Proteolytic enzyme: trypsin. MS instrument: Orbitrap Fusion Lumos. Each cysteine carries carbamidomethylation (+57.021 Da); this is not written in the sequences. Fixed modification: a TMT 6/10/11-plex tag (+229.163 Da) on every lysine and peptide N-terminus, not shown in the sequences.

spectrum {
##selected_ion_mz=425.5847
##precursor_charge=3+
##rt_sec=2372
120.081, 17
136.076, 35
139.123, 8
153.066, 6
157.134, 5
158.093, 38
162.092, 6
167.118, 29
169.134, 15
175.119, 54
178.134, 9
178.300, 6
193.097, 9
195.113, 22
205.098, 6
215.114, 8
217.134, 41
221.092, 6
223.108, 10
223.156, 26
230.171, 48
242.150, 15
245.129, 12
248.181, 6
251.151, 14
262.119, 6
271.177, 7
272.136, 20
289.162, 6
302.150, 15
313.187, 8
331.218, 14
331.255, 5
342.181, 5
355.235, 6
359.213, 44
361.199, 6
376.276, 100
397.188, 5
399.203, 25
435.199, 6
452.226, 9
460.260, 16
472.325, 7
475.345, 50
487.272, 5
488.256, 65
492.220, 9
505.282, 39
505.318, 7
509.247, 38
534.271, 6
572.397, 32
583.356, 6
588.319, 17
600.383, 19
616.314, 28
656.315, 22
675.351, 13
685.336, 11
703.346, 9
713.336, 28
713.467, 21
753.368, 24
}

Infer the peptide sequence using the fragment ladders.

The precursor m/z of 425.5847 at charge 3+ translates to a neutral mass of 1273.732 Da.

The y ladder begins at 19.018 (water plus a proton) and is read from the C-terminus:
y1 376.276: +357.258 = K(+229.16)
y2 475.345: +99.069 = V
y3 572.397: +97.052 = P
Last y ion to whole peptide (MH+): 702.34 = an unread stretch

Reading the b ions from the N-terminus, with a proton (1.007) as the start:
b1 359.213: +358.206 = E with the terminal +229.16
b2 488.256: +129.043 = E
b3 616.314: +128.058 = Q
b4 703.346: +87.032 = S
Delta mass, final b ion to full peptide (MH+ minus water): 553.38 = an unread stretch

Answer: the peptide is EEQSPVK, with calculated mass 1273.728 Da.

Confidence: high
Interpreted peaks:
- y1, 376.276
- y2, 475.345
- y3, 572.397
- b1, 359.213
- b2, 488.256
- b3, 616.314
- b4, 703.346
- b4-18, 685.336
- a1, 331.218
- a2, 460.260
- a3, 588.319
- a4, 675.351
- cleaved tag, 230.171